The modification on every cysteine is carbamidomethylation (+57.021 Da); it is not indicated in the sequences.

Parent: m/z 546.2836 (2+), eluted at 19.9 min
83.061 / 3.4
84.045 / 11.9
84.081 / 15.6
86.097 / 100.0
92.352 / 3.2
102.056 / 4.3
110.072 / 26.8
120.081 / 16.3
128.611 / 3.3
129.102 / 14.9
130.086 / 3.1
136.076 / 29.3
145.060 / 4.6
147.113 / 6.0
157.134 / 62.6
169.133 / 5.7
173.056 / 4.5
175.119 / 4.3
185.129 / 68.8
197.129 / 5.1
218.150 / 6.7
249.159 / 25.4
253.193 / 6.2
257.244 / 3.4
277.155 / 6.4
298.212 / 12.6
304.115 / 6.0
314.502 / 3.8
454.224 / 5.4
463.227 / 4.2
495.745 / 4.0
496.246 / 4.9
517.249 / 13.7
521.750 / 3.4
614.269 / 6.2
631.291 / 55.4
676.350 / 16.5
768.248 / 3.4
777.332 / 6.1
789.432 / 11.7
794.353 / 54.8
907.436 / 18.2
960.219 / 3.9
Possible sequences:
* LALYNNNNR (prob. 70%)
* IALYNNNNR (prob. 25%)
These differ only by I and L, which have the same mass.
Observed mass: 1090.553 Da
Interpreted peaks, taking the likeliest candidate:
mz,ion
175.119,y1
517.249,y4
631.291,y5
794.353,y6
907.436,y7
454.224,y7^2
185.129,b2
298.212,b3
614.269,y5-NH3
777.332,y6-NH3
157.134,a2
249.159,internal-LY-CO
277.155,internal-LY
86.097,immonium L/I
136.076,immonium Y

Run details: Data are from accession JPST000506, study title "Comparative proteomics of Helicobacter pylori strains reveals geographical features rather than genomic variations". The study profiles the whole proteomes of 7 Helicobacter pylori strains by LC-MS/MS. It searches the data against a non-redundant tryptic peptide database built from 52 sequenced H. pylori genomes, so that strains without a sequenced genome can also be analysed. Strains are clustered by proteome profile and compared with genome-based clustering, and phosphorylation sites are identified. The sample: organism: Helicobacter pylori. The proteins underwent trypsin digestion.